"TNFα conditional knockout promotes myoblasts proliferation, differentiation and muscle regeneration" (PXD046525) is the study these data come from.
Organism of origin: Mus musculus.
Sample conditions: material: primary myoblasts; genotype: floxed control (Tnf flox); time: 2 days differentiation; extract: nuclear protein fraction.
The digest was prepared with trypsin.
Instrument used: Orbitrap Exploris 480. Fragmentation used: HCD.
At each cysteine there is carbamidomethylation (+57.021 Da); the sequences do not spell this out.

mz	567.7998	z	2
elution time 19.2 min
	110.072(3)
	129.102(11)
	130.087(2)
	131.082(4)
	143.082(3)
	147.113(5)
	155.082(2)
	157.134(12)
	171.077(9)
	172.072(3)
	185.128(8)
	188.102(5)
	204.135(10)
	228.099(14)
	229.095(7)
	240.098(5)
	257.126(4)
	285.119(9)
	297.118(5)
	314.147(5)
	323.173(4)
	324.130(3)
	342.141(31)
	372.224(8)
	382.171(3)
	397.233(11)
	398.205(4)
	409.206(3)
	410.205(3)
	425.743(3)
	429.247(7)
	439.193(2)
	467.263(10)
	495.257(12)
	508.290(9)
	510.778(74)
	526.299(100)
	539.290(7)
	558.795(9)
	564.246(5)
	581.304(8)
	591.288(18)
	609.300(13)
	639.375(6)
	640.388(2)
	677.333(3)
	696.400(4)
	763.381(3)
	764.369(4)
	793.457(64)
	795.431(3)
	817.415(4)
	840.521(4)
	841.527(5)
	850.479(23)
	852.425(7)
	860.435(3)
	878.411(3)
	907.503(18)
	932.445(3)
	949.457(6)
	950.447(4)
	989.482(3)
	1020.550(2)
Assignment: GGP[+15.9949]GGPGLPGPAGK (fairly high, 90%)
Molecular formula: C49H79N15O16 | Protein's organism: Mus musculus | Order taken from the database: G7-L8
Assigned peaks:
* 129.102 = y1-H2O+
* 130.087 = y1-NH3+
* 143.082 = internal-GP[+15.9949]-CO
* 147.113 = y1+
* 155.082 = internal-GP
* 171.077 = internal-GP[+15.9949]
* 204.135 = y2+
* 228.099 = b3+
* 257.126 = a4+
* 285.119 = b4+
* 314.147 = a5+
* 323.173 = internal-PGPA
* 324.130 = b5-H2O+
* 342.141 = b5+
* 372.224 = y4+
* 382.171 = internal-P[+15.9949]GGPG
* 397.233 = y9++
* 425.743 = y10++
* 429.247 = y5+
* 439.193 = b6+
* 495.257 = internal-P[+15.9949]GGPGL
* 510.778 = y12++
* 526.299 = y6+
* 539.290 = y13++
* 558.795 = prec-H2O++
* 581.304 = a8+
* 591.288 = b8-H2O+
* 609.300 = b8+
* 696.400 = y8+
* 763.381 = b10+
* 793.457 = y9+
* 850.479 = y10+
* 860.435 = b11+
* 907.503 = y11+
* 1020.550 = y12+